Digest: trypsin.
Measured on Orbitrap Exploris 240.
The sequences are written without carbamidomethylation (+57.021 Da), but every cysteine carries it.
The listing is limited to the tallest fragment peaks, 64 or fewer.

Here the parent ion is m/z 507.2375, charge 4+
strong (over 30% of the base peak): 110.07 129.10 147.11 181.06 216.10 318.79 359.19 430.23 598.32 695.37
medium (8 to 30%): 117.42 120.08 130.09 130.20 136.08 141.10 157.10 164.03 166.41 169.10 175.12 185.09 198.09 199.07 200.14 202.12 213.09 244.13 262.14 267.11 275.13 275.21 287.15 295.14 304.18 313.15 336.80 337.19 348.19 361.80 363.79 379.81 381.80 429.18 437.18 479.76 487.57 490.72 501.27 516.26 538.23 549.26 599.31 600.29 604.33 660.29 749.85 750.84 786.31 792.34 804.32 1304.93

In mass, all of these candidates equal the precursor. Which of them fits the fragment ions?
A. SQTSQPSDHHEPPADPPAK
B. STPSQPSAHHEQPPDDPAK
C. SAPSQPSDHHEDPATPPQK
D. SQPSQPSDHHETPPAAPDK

The answer is D. Matched ions (b and y): 5 for A, 2 for B, 1 for C and 12 for D.

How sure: 0.99
Fragment assignments: 110.07 imm. H, 129.10 y1-H2O, 130.09 y1-NH3, 141.10 int PA-CO, 147.11 y1, 157.10 int PS-CO, 169.10 int PA, 185.09 int PS, 198.09 b2-H2O, 199.07 b2-NH3, 213.09 int PD, 216.10 b2, 244.13 y2-H2O, 262.14 y2, 267.11 int HE, 275.13 int HH, 295.14 b3-H2O, 313.15 b3, 337.19 int PPAA, 348.19 y7²⁺, 359.19 y3, 430.23 y4, 437.18 int PSDH, 501.27 y5, 598.32 y6, 600.29 y11²⁺, 695.37 y7, 749.85 y14²⁺